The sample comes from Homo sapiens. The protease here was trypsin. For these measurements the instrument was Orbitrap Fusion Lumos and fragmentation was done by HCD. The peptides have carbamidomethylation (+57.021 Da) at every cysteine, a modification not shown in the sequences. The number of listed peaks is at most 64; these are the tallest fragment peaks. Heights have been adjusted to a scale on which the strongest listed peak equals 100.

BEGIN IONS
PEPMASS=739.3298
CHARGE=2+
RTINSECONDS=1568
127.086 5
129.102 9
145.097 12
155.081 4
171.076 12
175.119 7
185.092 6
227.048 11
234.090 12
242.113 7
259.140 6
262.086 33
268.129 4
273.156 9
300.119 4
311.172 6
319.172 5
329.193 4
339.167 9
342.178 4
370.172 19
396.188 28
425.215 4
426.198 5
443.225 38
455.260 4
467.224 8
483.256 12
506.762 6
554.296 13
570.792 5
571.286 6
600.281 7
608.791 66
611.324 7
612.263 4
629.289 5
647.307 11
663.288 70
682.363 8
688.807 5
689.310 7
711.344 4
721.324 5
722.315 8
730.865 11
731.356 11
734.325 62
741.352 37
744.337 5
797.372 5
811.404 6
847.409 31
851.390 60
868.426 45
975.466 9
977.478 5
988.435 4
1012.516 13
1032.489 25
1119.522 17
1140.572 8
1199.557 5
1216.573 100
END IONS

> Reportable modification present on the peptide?
No, nothing to report.

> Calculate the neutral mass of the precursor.
By the relation M = (m/z − 1.00728) × 2, M is 1476.645 Da.

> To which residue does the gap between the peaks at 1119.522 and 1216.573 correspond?
They sit 97.051 apart, and that matches proline (P) (residue mass 97.053).

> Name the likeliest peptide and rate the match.
TCPSGQIAPSCGSR (near certain, 99%)

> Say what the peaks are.
m/z 175.119: y1
m/z 185.092: int(PS)
m/z 234.090: a2
m/z 242.113: int(PSG)
m/z 262.086: b2
m/z 319.172: y3
m/z 370.172: int(PSGQ)
m/z 483.256: int(PSGQI)
m/z 554.296: int(PSGQIA)
m/z 600.281: y12-NH3++
m/z 608.791: y12++
m/z 663.288: y6
m/z 688.807: y13++
m/z 689.310: y13++ 13C
m/z 734.325: y7
m/z 744.337: b7
m/z 847.409: y8
m/z 975.466: y9
m/z 1032.489: y10
m/z 1119.522: y11
m/z 1199.557: y12-NH3
m/z 1216.573: y12

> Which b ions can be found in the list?
b2 and b7.